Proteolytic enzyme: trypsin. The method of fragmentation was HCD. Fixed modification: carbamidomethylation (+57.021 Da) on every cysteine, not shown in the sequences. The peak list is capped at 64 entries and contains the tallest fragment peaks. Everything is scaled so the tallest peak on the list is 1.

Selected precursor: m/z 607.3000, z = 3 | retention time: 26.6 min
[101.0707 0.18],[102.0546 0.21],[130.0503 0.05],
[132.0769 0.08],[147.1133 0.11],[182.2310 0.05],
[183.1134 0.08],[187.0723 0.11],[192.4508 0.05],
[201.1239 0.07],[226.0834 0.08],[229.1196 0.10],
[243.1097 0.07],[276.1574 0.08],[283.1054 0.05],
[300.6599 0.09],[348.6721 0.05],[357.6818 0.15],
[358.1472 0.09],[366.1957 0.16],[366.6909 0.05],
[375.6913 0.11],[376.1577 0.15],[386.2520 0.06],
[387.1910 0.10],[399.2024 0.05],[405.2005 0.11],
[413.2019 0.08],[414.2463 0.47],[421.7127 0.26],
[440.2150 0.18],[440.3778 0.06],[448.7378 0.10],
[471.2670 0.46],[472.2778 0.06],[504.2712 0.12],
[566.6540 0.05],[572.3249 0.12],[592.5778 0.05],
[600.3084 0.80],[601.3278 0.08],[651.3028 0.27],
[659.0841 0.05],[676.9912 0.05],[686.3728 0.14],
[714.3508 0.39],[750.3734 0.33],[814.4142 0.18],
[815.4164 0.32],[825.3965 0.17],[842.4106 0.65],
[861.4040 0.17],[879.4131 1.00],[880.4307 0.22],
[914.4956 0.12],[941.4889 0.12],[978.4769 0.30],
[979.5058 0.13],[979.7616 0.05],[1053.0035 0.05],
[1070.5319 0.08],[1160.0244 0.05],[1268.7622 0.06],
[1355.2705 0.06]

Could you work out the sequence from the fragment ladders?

The precursor, m/z 607.3000 with charge state 3+, has neutral mass 1818.878 Da.

y ladder (C-terminus first), start = water + proton (19.018):
y1 147.1133: +128.0955 = K
y2 276.1574: +129.0441 = E
y3 405.2005: +129.0431 = E
y4 504.2712: +99.0707 = V
y5 651.3028: +147.0316 = M(+15.99)
y6 750.3734: +99.0706 = V
y7 879.4131: +129.0397 = E
y8 978.4769: +99.0638 = V
The gap from the last y ion to the whole peptide (MH+) is 841.41, which corresponds to residues not identified by this step

b series from the N-terminal end, starting value H+ (1.007):
b 414.2463: +413.2390 = residues not identified by this step
b 471.2670: +57.0207 = G
b 600.3084: +129.0414 = E
b 714.3508: +114.0424 = N
b 842.4106: +128.0598 = Q
b 941.4889: +99.0783 = V
b 1070.5319: +129.0430 = E

These singly charged ions give only part of the sequence: [413.2390]GENQVEVM[+15.9949]VEEK.

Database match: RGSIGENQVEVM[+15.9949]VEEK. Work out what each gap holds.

Gap 413.2390 -> RGSI (413.239)
Calculated mass 1818.878 Da; observed 1818.878 Da.

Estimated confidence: 0.99
Fragment matches: 147.1133 -> y_1 | 276.1574 -> y_2 | 405.2005 -> y_3 | 504.2712 -> y_4 | 651.3028 -> y_5 | 750.3734 -> y_6 | 375.6913 -> y_6++ | 879.4131 -> y_7 | 440.2150 -> y_7++ | 978.4769 -> y_8 | 414.2463 -> b_4 | 471.2670 -> b_5 | 600.3084 -> b_6 | 300.6599 -> b_6++ | 714.3508 -> b_7 | 357.6818 -> b_7++ | 842.4106 -> b_8 | 421.7127 -> b_8++ | 941.4889 -> b_9 | 1070.5319 -> b_10 | 387.1910 -> y_3-H2O | 686.3728 -> y_6-CH4SO | 815.4164 -> y_7-CH4SO | 861.4040 -> y_7-H2O | 348.6721 -> b_7-H2O++ | 825.3965 -> b_8-NH3 | 413.2019 -> b_8-NH3++ | 386.2520 -> a_4 | 814.4142 -> a_8 | 183.1134 -> internal SI-H2O | 187.0723 -> internal GE | 201.1239 -> internal SI | 229.1196 -> internal VE | 243.1097 -> internal NQ | 358.1472 -> internal EVM[+15.9949]-H2O | 376.1577 -> internal EVM[+15.9949] | 101.0707 -> immonium Q | 102.0546 -> immonium E